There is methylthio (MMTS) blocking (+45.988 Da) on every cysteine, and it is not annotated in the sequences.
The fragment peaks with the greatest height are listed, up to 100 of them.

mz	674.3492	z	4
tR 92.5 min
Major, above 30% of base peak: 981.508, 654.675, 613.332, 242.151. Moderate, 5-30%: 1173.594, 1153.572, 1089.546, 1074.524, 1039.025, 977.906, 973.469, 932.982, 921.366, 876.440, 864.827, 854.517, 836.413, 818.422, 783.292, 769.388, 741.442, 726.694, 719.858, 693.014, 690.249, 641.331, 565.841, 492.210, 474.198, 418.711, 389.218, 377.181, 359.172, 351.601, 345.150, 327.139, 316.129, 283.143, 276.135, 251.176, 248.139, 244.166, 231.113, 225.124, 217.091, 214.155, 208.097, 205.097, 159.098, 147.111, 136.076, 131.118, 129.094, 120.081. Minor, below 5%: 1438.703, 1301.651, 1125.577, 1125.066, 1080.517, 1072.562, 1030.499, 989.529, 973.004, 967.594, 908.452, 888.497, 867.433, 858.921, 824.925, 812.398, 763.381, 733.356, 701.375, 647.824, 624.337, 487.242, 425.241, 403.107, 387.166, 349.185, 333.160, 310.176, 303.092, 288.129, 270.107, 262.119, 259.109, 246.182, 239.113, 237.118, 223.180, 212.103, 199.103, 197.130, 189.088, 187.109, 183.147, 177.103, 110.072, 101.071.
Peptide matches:
1. IQFGATDPIDVVHQVTHPDNTYVK (90%)
Error: +8.4 ppm | Matched intensity: 62% | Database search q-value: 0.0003 | From protein: Uncharacterized protein (PSON_ATCC_30995.1.T0090031, A0A8S1KQK5) | Protein positions: 1284-1307 | Order not shown by the fragments: I1-Q2, D10-V11, P18-D19, N20-Y22
Assigned peaks: 101.071 Imm-Q, 110.072 Imm-H, 120.081 Imm-F, 136.076 Imm-Y, 147.111 y1+, 177.103 internal FG-CO, 205.097 internal FG, 214.155 a2+, 225.124 b2-NH3+, 239.113 internal TH, 242.151 b2+, 246.182 y2+, 248.139 internal QF-CO, 276.135 internal QF, 377.181 internal FGAT, 389.218 b3+, 418.711 y7++, 425.241 internal PIDV, 487.242 y8++, 624.337 y5+, 654.675 y17+++, 693.014 y18+++, 719.858 y12++, 726.694 y19+++, 733.356 b7+, 769.388 y13++, 812.398 b8-H2O+, 836.413 y7+, 867.433 y15-H2O++, 876.440 y15++, 932.982 y16++, 973.004 y17-NH3++, 973.469 y8+, 981.508 y17++, 1030.499 y18-NH3++, 1039.025 y18++, 1074.524 y9+, 1089.546 y19++, 1125.066 y20++, 1125.577 y20++ 13C, 1153.572 y21++, 1173.594 y10+, 1301.651 y11+, 1438.703 y12+

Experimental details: Proteolysis was carried out with trypsin. For these measurements the instrument was LTQ Orbitrap Elite.